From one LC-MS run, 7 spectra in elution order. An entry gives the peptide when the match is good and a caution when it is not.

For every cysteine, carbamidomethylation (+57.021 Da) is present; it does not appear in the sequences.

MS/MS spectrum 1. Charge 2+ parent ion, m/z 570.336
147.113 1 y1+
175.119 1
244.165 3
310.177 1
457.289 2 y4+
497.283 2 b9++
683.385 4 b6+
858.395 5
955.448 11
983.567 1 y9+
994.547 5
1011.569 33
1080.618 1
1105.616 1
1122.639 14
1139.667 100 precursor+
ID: RVQGLEGPRK
Assignment confidence: 90%
Alternatives: nothing close

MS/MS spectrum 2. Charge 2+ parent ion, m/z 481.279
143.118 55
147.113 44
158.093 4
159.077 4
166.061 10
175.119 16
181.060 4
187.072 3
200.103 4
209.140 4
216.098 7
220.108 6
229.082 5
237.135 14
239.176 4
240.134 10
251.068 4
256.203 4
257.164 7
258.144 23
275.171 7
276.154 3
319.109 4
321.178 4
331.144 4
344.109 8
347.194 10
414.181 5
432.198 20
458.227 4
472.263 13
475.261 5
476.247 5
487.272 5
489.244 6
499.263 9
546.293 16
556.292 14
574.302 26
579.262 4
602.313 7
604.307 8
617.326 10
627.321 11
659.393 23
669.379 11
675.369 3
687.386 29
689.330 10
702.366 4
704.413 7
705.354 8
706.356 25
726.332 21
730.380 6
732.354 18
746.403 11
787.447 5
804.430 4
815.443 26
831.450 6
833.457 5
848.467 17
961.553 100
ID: no peptide assigned

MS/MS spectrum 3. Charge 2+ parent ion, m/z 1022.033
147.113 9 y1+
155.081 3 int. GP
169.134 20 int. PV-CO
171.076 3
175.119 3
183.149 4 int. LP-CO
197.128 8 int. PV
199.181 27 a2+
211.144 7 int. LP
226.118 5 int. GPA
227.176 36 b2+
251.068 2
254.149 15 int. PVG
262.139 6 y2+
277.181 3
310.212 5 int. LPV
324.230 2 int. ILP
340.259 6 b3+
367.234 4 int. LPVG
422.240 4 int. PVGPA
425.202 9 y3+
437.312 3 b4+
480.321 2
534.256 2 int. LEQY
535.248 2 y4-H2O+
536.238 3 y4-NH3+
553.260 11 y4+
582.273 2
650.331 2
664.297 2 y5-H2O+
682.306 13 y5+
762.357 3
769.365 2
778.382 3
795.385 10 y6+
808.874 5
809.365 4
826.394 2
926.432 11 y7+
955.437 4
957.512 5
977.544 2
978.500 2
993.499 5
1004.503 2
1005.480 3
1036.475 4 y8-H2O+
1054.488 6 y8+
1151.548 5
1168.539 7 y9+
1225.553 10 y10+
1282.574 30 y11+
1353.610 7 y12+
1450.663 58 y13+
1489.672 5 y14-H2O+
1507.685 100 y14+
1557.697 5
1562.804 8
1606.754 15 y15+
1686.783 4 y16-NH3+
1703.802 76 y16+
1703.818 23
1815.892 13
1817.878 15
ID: LILPVGPAGGNQMLEQYDK
Assignment confidence: 99%
Alternatives: nothing close

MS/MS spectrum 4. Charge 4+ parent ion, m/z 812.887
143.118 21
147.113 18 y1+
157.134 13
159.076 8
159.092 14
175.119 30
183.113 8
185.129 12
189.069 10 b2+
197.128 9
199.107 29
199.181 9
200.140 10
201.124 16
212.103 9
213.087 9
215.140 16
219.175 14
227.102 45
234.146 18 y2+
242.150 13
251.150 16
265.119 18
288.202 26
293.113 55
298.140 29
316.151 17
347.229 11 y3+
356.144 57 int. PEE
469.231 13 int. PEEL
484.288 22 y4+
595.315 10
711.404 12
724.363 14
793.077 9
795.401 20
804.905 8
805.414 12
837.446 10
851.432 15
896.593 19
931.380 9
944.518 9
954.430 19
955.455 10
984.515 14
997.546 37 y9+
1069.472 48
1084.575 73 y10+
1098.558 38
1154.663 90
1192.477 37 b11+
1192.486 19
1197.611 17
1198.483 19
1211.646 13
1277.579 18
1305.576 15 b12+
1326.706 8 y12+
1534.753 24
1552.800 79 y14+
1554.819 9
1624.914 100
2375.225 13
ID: MGEDM[+15.9949]HTIGFGIYEVPEELSGQTNIHLSK
Assignment confidence: 85%
Alternatives: nothing close

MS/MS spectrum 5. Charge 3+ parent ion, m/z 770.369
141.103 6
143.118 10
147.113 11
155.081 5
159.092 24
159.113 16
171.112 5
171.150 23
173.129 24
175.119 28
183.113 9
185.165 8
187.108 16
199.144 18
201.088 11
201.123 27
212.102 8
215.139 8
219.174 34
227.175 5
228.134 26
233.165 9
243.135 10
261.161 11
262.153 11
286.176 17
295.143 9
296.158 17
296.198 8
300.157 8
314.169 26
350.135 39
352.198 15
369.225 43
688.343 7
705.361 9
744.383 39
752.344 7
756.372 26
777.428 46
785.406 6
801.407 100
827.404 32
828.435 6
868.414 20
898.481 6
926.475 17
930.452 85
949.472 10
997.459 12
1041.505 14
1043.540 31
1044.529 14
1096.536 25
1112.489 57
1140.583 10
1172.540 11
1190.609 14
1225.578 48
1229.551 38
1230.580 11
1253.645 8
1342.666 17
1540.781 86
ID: no reliable match
Part of the spectrum fits: SDFFLEGPFMPPR (2+), giving 175.119 is y1+ | 350.135 is b3+ | 369.225 is y3+ | 744.383 is y6+ | 801.407 is y7+ | 930.452 is y8+ | 1043.540 is y9+ | 1190.609 is y10+

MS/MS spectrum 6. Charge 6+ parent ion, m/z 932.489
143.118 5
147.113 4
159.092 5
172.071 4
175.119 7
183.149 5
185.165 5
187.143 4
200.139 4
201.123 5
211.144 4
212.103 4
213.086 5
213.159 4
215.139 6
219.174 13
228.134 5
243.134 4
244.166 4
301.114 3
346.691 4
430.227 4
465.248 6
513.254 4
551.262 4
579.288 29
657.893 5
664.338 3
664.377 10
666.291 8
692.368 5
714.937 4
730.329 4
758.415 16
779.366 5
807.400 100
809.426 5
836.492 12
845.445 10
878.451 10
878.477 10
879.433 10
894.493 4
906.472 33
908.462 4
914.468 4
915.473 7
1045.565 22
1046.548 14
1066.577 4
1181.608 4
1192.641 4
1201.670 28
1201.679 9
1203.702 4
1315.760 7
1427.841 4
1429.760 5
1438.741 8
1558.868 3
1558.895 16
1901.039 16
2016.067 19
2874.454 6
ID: not identified

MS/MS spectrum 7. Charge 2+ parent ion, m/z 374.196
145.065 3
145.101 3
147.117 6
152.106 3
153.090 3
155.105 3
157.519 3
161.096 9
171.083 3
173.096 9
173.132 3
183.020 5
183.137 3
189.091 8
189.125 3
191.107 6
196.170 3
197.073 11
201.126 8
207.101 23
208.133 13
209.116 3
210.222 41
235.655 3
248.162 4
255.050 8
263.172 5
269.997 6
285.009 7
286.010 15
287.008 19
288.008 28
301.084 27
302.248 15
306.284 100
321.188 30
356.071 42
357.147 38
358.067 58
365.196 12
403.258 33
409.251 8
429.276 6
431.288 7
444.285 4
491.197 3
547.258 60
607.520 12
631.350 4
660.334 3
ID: unknown

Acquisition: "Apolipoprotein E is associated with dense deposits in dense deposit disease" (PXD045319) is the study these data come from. Species of origin: Homo sapiens. Sample conditions: material: laser-microdissected glomeruli (FFPE kidney biopsy); clinical group: C3 glomerulonephritis. Proteins were digested with trypsin.